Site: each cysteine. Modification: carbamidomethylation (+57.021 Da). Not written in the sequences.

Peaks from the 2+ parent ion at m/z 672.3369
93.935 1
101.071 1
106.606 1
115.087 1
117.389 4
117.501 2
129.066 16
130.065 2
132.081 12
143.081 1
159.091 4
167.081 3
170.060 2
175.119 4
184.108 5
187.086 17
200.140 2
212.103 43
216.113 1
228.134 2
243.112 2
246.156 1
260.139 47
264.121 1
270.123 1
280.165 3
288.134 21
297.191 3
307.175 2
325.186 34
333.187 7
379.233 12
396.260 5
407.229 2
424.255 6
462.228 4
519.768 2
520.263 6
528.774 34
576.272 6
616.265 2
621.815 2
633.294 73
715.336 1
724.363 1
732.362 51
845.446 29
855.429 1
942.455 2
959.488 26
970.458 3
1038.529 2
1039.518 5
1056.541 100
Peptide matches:
  TWPNLVGNESAR - 0.99
Formula: C58H90N18O19; Monoisotopic mass: 1342.6630 Da; Bonds covered: 11 of 11; From protein: Alpha-glucosidase (susB, D8DXY7); Taxon: Segatella baroniae; Measured neutral mass: 1342.659 Da
Ion assignments: 1056.541 y10 | 633.294 y6 | 732.362 y7 | 260.139 a2 | 212.103 int PN | 528.774 y10^2 | 325.186 int PNL | 845.446 y8 | 959.488 y9 | 288.134 b2 | 333.187 y3 | 424.255 int PNLV | 576.272 y5 | 520.263 y10-17^2 | 1039.518 y10-17 | 184.108 int PN-28 | 159.091 Imm-W | 462.228 y4 | 175.119 y1 | 200.140 int NL-28 | 616.265 y6-17 | 942.455 y9-17 | 519.768 y10-18^2 | 1038.529 y10-18 | 621.815 y11^2 | 228.134 int NL | 715.336 y7-17 | 270.123 b2-18 | 246.156 y2

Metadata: organism=Segatella baroniae B14. Sample details: strain: B14; material: cells; medium: M2-B. The protease used was trypsin. Data were collected with HCD fragmentation on Q Exactive HF.